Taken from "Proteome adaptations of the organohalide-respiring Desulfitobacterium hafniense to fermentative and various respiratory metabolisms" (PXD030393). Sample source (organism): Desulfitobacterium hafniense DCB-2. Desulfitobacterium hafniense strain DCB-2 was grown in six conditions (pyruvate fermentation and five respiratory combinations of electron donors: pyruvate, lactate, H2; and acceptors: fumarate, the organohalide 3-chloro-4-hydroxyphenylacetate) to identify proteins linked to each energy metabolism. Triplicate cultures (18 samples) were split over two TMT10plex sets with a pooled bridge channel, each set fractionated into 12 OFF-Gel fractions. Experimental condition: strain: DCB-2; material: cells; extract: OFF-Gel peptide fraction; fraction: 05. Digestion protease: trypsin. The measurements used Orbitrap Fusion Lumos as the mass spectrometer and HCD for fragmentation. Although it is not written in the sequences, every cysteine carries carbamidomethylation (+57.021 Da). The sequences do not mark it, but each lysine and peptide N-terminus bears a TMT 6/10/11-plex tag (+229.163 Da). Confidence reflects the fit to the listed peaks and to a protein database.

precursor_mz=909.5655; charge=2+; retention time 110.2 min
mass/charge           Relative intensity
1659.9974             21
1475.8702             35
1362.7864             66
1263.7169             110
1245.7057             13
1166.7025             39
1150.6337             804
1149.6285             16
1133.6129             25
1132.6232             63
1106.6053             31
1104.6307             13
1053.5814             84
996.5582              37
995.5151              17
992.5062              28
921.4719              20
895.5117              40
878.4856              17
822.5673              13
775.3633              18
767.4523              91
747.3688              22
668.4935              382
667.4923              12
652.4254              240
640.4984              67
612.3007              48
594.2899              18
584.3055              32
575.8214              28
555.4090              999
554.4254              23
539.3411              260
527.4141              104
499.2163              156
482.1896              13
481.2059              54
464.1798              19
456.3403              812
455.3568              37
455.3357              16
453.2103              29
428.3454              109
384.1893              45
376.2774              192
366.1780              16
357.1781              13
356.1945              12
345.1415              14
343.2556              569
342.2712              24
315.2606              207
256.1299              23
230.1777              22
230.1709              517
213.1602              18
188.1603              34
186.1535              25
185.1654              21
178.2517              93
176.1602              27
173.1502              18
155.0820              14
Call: LIVIPGTQDIYK 0.99
Theoretical neutral mass: 1817.1068 Da | Precursor mass error: +5.3 ppm | Matched intensity: 90% | Cleavages seen: 11 of 11 | Observed mass: 1817.116 Da
Fragment assignments:
internal PG	155.08
internal IV-CO	185.17
internal IV	213.16
intact tag	230.17
internal PGT	256.13
a1	315.26
b1	343.26
internal TQD	345.14
internal QDI	357.18
y1	376.28
internal PGTQ	384.19
a2	428.35
b2	456.34
internal PGTQD	499.22
a3	527.41
y2	539.34
b3	555.41
y8²⁺	575.82
internal PGTQDI	612.30
a4	640.50
y3	652.43
b4	668.49
y4	767.45
b6	822.57
y5-NH3	878.49
y5	895.51
y6	996.56
y7	1053.58
y8-H2O	1132.62
y8-NH3	1133.61
y8	1150.63
b9	1166.70
y9-H2O	1245.71
y9	1263.72
y10	1362.79
y11	1475.87